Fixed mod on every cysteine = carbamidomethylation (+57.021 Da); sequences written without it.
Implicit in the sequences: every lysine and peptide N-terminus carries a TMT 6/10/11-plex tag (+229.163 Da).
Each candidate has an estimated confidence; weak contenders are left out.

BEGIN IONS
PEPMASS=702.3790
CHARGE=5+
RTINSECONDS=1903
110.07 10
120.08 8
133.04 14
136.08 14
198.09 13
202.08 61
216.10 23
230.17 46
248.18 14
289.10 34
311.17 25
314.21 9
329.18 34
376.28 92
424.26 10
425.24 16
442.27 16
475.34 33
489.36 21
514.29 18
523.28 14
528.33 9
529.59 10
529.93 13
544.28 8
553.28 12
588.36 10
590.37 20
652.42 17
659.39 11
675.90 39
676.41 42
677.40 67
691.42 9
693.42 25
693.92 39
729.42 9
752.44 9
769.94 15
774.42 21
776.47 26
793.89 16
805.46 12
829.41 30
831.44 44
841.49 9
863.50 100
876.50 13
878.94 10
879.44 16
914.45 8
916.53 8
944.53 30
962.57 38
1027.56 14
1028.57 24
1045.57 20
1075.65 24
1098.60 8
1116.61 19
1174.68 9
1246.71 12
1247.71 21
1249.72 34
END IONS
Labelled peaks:
  376.28 y1 +K
  489.36 y2 +L
  652.42 y3 +Y
  675.90 y7++
  769.94 y9++ +ST
  805.46 y10++ +A
  876.50 y12++ +AA
  793.89 b12++
  529.59 b12+++
  829.41 b13++ +A
  553.28 b13+++
  878.94 b14++ +V
  914.45 b15++ +A
  110.07 immonium H
  120.08 immonium F
  133.04 immonium C(cam)
  136.08 immonium Y
  230.17 intact tag
  529.93 b12+++ iso1
  676.41 y7++ iso1
  879.44 b14++ iso1
Possible sequences:
1. GLIFTNHHCGYGAVAAASTPEKDYLK (high)
Modified residues: only the fixed ones
Elemental formula: C150[13C]12H250N37[15N]3O44S
Calculated mass: 3506.8589 Da
Precursor error: -0.1 ppm
Backbone bonds with an ion: 10 of 25
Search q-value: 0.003
Neutral mass: 3506.859 Da
Residues the ladder does not order: G1-G12, S18-T19, P20-D23

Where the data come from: The sample derives from Chryseobacterium sp. P567. The sample: strain: WX1; material: cells; time: 24 h; medium: doxycycline degradation medium. Digestion was done with trypsin. Measured on Orbitrap Exploris 480 (HCD).